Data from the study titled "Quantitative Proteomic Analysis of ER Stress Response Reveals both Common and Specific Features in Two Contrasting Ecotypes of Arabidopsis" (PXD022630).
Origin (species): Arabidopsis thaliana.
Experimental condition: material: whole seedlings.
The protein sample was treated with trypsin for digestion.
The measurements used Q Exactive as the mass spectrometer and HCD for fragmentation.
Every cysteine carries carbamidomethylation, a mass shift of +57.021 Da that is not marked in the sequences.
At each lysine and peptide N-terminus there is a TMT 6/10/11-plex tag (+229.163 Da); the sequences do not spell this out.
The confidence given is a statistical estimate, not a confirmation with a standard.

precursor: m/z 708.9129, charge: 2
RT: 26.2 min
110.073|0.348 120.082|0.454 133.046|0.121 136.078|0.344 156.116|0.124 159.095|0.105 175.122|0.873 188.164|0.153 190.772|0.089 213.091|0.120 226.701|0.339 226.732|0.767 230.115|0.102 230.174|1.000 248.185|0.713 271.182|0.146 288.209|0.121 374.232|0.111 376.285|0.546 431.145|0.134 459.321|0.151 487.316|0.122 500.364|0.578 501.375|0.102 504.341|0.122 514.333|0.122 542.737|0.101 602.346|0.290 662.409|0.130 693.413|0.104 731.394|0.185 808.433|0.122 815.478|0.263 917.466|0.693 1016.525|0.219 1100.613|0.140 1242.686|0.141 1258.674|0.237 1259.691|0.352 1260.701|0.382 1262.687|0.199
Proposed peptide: SGIDEADVLIR
Match confidence: 99%
Runners-up: none close
Monoisotopic mass: 1415.7823 Da; Share of listed intensity explained: 46%; Bonds covered: 9 of 10; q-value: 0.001; Protein match: Vesicle transport v-SNARE 12 (VTI12, Q9SEL5); Location: 44-54; Residues whose order the peaks leave open: A6-D7
Fragment annotation:
y1: 175.122
y2: 288.209
y4: 500.364
y7: 815.478
y10: 1100.613
b2: 374.232
b3: 487.316
b4: 602.346
b5: 731.394
b7: 917.466
b8: 1016.525
b10: 1242.686
y2-NH3: 271.182
a3: 459.321
int. DEAD: 431.145
tag ion: 230.174
y4 iso1: 501.375